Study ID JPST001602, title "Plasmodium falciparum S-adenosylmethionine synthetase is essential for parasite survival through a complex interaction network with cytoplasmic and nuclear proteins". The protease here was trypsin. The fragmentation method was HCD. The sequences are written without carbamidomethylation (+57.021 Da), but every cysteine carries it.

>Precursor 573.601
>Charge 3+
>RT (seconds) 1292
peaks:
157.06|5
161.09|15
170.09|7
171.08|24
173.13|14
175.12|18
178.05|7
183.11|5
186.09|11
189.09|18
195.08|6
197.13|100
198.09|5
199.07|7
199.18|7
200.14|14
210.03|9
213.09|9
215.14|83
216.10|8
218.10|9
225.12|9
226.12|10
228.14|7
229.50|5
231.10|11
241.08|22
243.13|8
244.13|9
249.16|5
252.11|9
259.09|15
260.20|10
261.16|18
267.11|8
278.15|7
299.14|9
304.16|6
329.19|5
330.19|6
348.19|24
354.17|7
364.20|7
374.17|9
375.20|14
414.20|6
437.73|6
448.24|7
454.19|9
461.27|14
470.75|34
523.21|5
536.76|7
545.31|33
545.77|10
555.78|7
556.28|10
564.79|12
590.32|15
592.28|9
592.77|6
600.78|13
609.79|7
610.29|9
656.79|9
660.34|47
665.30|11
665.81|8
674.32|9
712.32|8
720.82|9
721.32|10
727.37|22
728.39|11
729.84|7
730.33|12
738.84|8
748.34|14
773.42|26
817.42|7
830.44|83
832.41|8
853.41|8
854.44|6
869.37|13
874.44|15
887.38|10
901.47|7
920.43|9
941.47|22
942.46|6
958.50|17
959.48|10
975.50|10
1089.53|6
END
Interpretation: EIEEENTFHEISNK
Assignment confidence: 99%
Calculated mass: 1717.7795 Da
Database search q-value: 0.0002
Neutral mass: 1717.781 Da
Order taken from the database: E1-I2, N13-K14
Fragment annotation: {"a2": 215.14, "b2-H2O": 225.12, "b2": 243.13, "y2-NH3": 244.13, "y2": 261.16, "y3": 348.19, "b3-H2O": 354.17, "y6++": 364.20, "y7++": 437.73, "y4": 461.27, "y9-NH3++": 536.76, "y5": 590.32, "y10-H2O++": 600.78, "y10++": 609.79, "y10++ isotope": 610.29, "y11-H2O++": 665.30, "y11++": 674.32, "b12-H2O++": 720.82, "b12-NH3++": 721.32, "y6": 727.37, "b12++": 729.84, "y12-NH3++": 730.33, "y12++": 738.84, "y7": 874.44, "y8": 975.50, "y9": 1089.53}